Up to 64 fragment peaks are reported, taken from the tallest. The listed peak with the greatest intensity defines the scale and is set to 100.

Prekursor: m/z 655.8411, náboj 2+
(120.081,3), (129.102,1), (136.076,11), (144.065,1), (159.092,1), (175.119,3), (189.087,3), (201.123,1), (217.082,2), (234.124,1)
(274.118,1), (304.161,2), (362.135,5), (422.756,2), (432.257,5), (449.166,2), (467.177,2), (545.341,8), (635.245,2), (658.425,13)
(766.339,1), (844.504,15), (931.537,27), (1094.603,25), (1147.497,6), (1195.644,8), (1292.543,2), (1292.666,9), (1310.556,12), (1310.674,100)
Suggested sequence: DTYSWLLKER, firm, 99%
PTMs: none | Chemical formula: C60H91N15O18 | Explained intensity: 87% | Cleavages seen: 9 of 9 | Precursor neutral mass: 1309.668 Da
Peak annotations: 1310.674 -> prec; 931.537 -> y7; 1094.603 -> y8; 844.504 -> y6; 658.425 -> y5; 136.076 -> imm Y; 545.341 -> y4; 1195.644 -> y9; 432.257 -> y3; 362.135 -> b3-H2O; 175.119 -> y1; 189.087 -> a2; 304.161 -> y2; 217.082 -> b2; 467.177 -> b4; 635.245 -> b5-H2O; 422.756 -> y6²⁺; 449.166 -> b4-H2O; 159.092 -> imm W; 274.118 -> internal SW; 766.339 -> b6

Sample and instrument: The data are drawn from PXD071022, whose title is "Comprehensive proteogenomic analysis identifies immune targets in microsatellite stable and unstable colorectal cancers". The sample derives from Homo sapiens. Sample conditions: material: primary tumor tissue (colon); clinical group: colorectal adenocarcinoma; extract: HLA class I peptides (W6/32 immunoprecipitation). Protease digestion: not performed. The experiment used Orbitrap Ascend as its mass spectrometer.